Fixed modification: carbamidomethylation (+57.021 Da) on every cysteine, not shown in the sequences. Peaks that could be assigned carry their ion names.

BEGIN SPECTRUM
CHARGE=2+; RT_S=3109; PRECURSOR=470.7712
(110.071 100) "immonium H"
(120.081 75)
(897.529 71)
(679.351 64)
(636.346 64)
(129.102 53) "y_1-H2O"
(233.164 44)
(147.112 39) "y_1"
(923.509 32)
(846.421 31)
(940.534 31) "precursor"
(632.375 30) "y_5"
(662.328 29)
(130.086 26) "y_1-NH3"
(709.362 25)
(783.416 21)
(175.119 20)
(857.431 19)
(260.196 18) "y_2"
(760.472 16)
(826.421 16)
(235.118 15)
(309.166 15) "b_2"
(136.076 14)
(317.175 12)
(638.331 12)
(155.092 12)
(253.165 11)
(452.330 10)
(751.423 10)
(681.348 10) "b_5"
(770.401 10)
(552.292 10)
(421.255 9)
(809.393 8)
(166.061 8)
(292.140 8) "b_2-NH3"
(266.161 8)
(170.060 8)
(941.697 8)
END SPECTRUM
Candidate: HK[Carbamyl]WSVLK, likely; or [Carbamyl]-HKWSVLK, long shot
Precursor neutral mass: 939.528 Da

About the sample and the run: Sample origin: Mus musculus. Experimental condition: genotype: PABPN1 knockdown (shRNA); extract: acetyl-lysine peptide enrichment. Peptides were generated by digestion with trypsin. The spectra were recorded on Q Exactive.